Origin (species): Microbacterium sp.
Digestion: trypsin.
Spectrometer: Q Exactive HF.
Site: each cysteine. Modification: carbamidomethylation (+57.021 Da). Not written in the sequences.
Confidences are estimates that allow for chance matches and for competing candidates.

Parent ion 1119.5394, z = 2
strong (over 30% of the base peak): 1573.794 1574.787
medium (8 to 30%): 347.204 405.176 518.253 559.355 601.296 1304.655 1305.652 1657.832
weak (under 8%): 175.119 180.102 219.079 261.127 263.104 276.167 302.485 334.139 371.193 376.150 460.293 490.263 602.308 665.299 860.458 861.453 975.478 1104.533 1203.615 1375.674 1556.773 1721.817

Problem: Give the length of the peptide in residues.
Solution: 20 residues long.

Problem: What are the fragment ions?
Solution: 175.119 y(1); 276.167 y(2); 347.204 y(3); 460.293 y(4); 559.355 y(5); 860.458 y(7); 975.478 y(8); 1104.533 y(9); 1203.615 y(10); 602.308 y(10)^2; 1304.655 y(11); 1375.674 y(12); 1573.794 y(14); 405.176 b(4); 518.253 b(5); 665.299 b(6); 1556.773 y(14)-NH3; 601.296 b(6)-CH4SO; 490.263 a(5); 261.127 internal LM[Oxidation]; 263.104 internal FD; 334.139 internal AFD; 371.193 internal PTAT; 1305.652 y(11) M+1

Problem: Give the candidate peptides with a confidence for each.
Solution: AAFDLM[Oxidation]PTATVEDWDVIATR (confidence 99%)

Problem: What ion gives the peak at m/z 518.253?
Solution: The m/z 518.253 peak is b(5), meaning the first 5 residues (AAFDL), charge 1+.

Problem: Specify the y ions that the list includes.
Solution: y1, y2, y3, y4, y5, y7, y8, y9, y10, y11, y12 and y14.